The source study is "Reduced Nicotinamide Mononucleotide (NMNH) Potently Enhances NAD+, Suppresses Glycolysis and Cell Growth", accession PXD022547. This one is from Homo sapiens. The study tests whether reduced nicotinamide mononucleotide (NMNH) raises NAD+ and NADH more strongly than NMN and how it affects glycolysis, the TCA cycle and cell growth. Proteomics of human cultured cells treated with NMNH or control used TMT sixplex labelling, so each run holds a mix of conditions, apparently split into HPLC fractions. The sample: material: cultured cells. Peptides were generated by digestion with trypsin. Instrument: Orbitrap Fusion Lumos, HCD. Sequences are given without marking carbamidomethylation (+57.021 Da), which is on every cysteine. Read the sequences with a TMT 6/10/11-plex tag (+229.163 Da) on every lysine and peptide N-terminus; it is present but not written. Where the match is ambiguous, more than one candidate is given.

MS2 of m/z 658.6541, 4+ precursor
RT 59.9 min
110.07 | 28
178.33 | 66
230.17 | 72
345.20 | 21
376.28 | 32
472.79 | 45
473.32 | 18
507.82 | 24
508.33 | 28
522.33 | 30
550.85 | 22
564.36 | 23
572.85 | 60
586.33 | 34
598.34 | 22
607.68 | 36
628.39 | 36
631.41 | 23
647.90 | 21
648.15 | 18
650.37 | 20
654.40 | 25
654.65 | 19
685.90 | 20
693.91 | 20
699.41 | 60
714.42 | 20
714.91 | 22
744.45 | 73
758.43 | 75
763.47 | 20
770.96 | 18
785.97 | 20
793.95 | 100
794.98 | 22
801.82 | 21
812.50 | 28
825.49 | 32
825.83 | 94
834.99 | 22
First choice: DLKEVTPEGLQMVKK
Posterior probability: 0.99
PTMs: only the fixed ones | Molecular formula: C107[13C]16H211N23[15N]4O32S | Calculated monoisotopic mass: 2630.5852 Da | Precursor mass error: +0.8 ppm | Explained intensity: 39% | From protein: Bifunctional phosphoribosylaminoimidazole carboxylase/phosphoribosylaminoimidazole succinocarboxamide synthetase (PAICS, P22234) | Protein's organism: Homo sapiens | Measured neutral mass: 2630.587 Da | Order not fixed by the main ion series: L2-E4, P7-E8, M12-K14
Interpreted peaks: 376.28: y1, 631.41: y7^2, 744.45: y9^2, 794.98: y10^2, 345.20: b1, 472.79: b4^2, 522.33: b5^2, 572.85: b6^2, 685.90: b8^2, 714.42: b9^2, 770.96: b10^2, 834.99: b11^2, 785.97: y10-H2O^2, 654.40: precursor-NH3^4, 230.17: cleaved tag, 654.65: precursor-NH3^4+i, 714.91: b9^2+i